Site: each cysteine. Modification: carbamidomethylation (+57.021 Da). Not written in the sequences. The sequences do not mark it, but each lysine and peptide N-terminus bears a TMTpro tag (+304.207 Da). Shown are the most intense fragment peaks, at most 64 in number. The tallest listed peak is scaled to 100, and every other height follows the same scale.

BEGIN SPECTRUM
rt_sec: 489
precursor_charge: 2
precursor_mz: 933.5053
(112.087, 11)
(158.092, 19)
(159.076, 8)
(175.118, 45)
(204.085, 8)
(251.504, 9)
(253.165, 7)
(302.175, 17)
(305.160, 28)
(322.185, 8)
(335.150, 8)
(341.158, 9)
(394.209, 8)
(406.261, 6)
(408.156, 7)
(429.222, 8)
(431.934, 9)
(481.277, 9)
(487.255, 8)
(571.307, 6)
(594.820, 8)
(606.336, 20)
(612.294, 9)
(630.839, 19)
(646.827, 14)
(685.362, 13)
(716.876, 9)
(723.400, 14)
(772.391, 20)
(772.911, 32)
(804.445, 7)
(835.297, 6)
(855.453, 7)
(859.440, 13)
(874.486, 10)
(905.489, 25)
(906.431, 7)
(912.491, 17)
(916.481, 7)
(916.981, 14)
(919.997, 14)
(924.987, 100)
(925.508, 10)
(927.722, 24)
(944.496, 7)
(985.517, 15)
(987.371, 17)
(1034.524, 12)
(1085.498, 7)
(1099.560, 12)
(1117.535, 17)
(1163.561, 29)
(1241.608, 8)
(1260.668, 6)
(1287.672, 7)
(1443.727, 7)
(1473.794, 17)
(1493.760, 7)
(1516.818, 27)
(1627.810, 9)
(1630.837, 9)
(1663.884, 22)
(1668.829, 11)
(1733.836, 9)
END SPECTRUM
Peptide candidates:
  ELREELGEAAAAFR (near certain, 99%)
Mods: only the fixed ones | Molecular formula: C75[13C]7H133N21[15N]2O26 | Monoisotopic mass: 1864.9968 Da | Precursor mass error: -0.4 ppm | Cleavages seen: 8 of 13 | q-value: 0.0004 | Source protein: U8 snoRNA-decapping enzyme (NUDT16, Q96DE0) | Location: 76-89 | Precursor neutral mass: 1864.996 Da | Residues the ladder does not order: L2-R3, L6-E8
Fragment assignments: Imm-R-NH3 at 112.087, y1-NH3 at 158.092, y1 at 175.118, y2-NH3 at 305.160, y2 at 322.185, a1 at 406.261, y6 at 606.336, b8++ at 630.839, y13++ at 716.876, b12++ at 772.911, y9 at 905.489, prec-NH3++ at 924.987, b5-NH3 at 944.496, y10 at 1034.524, y11 at 1163.561, b8 at 1260.668, b11 at 1473.794

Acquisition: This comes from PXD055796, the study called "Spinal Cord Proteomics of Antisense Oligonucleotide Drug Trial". Material from Homo sapiens was analysed. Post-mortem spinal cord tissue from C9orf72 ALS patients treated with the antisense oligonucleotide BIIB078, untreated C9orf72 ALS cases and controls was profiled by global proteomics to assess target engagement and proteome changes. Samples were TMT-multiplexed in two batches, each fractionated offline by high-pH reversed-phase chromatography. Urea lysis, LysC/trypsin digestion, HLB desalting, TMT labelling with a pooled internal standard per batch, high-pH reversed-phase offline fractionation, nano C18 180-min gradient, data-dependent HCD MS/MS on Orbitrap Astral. Conditions of this sample: run type: fraction series; material: spinal cord tissue; extract: high-pH reversed-phase peptide fraction; fraction: 55. Enzymatic digestion was performed using trypsin. Fragmentation by HCD; spectra measured on Orbitrap Astral.